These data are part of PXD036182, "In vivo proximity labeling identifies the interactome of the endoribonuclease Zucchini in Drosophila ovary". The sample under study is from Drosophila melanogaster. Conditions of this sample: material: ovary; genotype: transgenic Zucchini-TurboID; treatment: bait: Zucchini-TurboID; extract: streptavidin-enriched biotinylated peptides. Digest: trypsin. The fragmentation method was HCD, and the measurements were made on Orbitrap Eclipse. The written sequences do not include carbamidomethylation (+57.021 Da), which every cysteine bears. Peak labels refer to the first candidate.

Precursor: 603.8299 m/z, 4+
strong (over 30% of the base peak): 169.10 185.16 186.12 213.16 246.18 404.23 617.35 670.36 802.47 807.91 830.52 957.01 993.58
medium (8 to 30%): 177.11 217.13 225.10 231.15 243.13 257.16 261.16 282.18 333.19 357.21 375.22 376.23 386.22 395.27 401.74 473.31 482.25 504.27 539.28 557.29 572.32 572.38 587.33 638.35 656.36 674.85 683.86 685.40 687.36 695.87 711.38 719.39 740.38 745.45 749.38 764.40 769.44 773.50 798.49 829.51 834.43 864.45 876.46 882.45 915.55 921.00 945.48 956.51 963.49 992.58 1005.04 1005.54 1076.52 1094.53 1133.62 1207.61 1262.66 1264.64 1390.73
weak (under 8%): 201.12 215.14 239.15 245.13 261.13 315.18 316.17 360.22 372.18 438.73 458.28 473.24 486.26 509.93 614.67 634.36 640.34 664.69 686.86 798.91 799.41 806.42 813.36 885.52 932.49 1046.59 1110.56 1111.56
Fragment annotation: 169.10 -> int PA, 186.12 -> int GK, 201.12 -> int LS, 215.14 -> int IE-CO, 217.13 -> int FP-CO, 225.10 -> int SH, 239.15 -> b3-H2O, 243.13 -> int IE, 245.13 -> int FP, 246.18 -> y2, 257.16 -> b3, 282.18 -> int PAL, 316.17 -> int FPA, 333.19 -> int GKF, 357.21 -> y3-H2O, 372.18 -> int IEE, 375.22 -> y3, 376.23 -> a4, 386.22 -> b4-H2O, 395.27 -> int PALL, 401.74 -> y7++, 404.23 -> b4, 458.28 -> y8++, 486.26 -> y4-H2O, 504.27 -> y4, 509.93 -> y13+++, 572.32 -> b6, 617.35 -> y5, 640.34 -> b12++, 670.36 -> y18+++, 674.85 -> b13-H2O++, 683.86 -> b13++, 685.40 -> b7, 686.86 -> y12-H2O++, 687.36 -> y12-NH3++, 695.87 -> y12++, 719.39 -> y19+++, 740.38 -> b14-H2O++, 745.45 -> y6, 749.38 -> b14++, 764.40 -> y13++, 798.49 -> b8, 798.91 -> y14-H2O++, 799.41 -> y14-H2O++ M+1, 802.47 -> y7, 807.91 -> y14++, 834.43 -> b16++, 864.45 -> y15++, 885.52 -> b9, 915.55 -> y8, 921.00 -> y16++, 956.51 -> y17++, 957.01 -> y17++ M+1, 1005.04 -> y18++, 1005.54 -> y18++ M+1, 1046.59 -> y9, 1133.62 -> y10, 1262.66 -> y11, 1390.73 -> y12
Candidates, best first:
1) AGKFPALLSHQESMIGKIEEVK | 0.99
PTMs: none
Share of listed intensity explained: 65%
Bonds covered: 18 of 21
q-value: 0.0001
Protein match: Large ribosomal subunit protein uL1 (RpL10Ab, Q9VTP4)
Position in protein: 131-152
Residues the ladder does not order: A1-K3, V21-K22
Apparently also in the isolation window: VIYGSLVLVNK, charge 2, m/z 602.87; its peaks: 213.16 -> b2, 261.16 -> y2, 360.22 -> y3, 473.31 -> y4, 572.38 -> y5, 829.51 -> y8, 992.58 -> y9